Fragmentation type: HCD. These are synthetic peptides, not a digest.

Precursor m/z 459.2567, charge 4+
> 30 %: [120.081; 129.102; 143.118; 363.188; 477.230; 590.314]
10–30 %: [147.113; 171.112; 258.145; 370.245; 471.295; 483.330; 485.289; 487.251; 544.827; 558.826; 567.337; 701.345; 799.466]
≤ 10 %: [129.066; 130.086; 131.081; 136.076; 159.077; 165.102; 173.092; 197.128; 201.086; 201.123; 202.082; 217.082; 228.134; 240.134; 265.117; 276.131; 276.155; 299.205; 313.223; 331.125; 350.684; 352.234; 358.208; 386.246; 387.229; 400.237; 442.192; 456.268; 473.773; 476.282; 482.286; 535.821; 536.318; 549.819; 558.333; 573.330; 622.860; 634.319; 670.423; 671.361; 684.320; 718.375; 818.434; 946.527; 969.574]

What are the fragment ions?
  147.113 y1
  276.155 y2
  363.188 y3
  477.230 y4
  590.314 y5
  718.375 y6
  171.112 b2
  299.205 b3
  370.245 b4
  483.330 b5
  969.574 b10
  485.289 b10^2+
  558.826 b11^2+
  622.860 b12^2+
  129.102 y1-H2O
  130.086 y1-NH3
  258.145 y2-H2O
  173.092 y3-H2O^2+
  701.345 y6-NH3
  350.684 y6-H2O^2+
  352.234 b4-H2O
  476.282 b10-H2O^2+
  549.819 b11-H2O^2+
  143.118 a2
  131.081 int. AS-CO
  159.077 int. AS
  201.086 int. AE
  202.082 int. NS
  217.082 int. SE
  228.134 int. LN
  313.223 int. KAL
  331.125 int. NSE
  358.208 int. KASA
  120.081 immonium F

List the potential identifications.
AVKALKASAEFQLNSEK (0.99)

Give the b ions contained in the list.
b2, b3, b4, b5, b10, b11 and b12.

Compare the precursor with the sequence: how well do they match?
Using the theoretical m/z of 459.2572, one obtains an error of -1.0 ppm.

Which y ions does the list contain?
y1, y2, y3, y4, y5 and y6.